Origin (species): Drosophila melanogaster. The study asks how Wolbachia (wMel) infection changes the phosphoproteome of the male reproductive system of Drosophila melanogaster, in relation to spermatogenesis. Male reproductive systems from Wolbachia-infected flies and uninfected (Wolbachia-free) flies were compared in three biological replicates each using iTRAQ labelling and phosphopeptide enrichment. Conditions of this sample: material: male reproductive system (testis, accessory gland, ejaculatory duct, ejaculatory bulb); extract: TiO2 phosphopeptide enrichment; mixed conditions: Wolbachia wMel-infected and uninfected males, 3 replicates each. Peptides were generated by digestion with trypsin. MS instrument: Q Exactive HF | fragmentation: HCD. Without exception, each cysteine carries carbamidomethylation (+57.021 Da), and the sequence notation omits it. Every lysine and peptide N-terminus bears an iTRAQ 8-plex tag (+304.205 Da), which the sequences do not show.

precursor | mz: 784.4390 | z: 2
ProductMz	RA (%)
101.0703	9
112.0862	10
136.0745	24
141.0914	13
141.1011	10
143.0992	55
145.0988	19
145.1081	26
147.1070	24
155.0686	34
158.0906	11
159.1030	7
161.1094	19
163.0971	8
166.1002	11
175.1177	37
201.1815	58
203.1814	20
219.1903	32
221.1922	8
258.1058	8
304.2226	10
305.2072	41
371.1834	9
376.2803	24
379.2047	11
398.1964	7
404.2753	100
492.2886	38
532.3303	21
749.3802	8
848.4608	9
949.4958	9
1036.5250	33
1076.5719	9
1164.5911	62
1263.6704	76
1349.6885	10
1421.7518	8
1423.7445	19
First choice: VQSTVQELFGR
Reliability: 0.99
Calculated monoisotopic mass: 1566.8673 Da
Intensity explained: 46%
From protein: Heat shock 70 kDa protein cognate 5 (Hsc70-5, P29845)
Species: Drosophila melanogaster
Measured neutral mass: 1566.863 Da
Annotated peaks: 175.1177 [y1]; 379.2047 [y3]; 492.2886 [y4]; 749.3802 [y6]; 848.4608 [y7]; 949.4958 [y8]; 1036.5250 [y9]; 1164.5911 [y10]; 404.2753 [b1]; 532.3303 [b2]; 1076.5719 [b7]; 158.0906 [y1-NH3]; 376.2803 [a1]; 101.0703 [Q immonium]; 112.0862 [R-NH3 immonium]; 305.2072 [cleaved tag]